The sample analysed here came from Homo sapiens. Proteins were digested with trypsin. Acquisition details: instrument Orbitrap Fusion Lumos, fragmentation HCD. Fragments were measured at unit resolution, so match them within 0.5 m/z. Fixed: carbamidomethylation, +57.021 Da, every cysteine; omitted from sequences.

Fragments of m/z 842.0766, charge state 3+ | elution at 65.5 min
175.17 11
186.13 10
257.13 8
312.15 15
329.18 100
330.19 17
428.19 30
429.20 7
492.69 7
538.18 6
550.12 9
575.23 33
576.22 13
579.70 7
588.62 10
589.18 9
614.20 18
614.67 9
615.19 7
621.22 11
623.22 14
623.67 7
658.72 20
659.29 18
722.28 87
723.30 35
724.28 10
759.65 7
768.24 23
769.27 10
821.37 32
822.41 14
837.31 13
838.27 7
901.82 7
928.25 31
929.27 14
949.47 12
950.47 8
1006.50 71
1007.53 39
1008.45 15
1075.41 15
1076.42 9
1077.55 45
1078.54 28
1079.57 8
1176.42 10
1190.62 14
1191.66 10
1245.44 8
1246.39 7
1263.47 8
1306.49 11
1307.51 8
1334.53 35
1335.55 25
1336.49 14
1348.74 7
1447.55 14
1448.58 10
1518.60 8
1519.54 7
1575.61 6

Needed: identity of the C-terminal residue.
Arginine (R)

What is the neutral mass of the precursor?
Evaluating 3 × (m/z − 1.00728) gives 2523.208 Da.

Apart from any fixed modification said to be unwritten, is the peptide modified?
No, none to report.

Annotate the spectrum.
175.17  y1
329.18  y3
428.19  y4
575.23  y5
722.28  y6
821.37  y7
949.47  y8
1006.50  y9
1077.55  y10
1190.62  y11
1348.74  y13
550.12  b4
621.22  b5
768.24  b6
928.25  b7
1075.41  b8
538.18  b8²⁺
1176.42  b9
588.62  b9²⁺
1263.47  b10
1334.53  b11
1447.55  b12
1518.60  b13
759.65  b13²⁺
1575.61  b14
901.82  b16²⁺
312.15  y3-NH3
1245.44  b10-H2O
658.72  b11-H2O²⁺
429.20  y4 M+1
576.22  y5 M+1
723.30  y6 M+1
769.27  b6 M+1
822.41  y7 M+1
929.27  b7 M+1
950.47  y8 M+1
1007.53  y9 M+1
1076.42  b8 M+1
1078.54  y10 M+1
1191.66  y11 M+1
1335.55  b11 M+1
1448.58  b12 M+1
1519.54  b13 M+1

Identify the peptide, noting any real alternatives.
DRYDAFCFTSALAGQVFFVPGR
Est. probability: 0.99

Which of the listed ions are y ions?
y1, y3, y4, y5, y6, y7, y8, y9, y10, y11 and y13.

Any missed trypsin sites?
Cleavage did not occur after R2; the total is 1.

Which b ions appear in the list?
b4, b5, b6, b7, b8, b9, b10, b11, b12, b13, b14 and b16.

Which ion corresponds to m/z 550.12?
The peak at m/z 550.12 is the ion b4, which here means the first 4 residues (DRYD), charge 1+.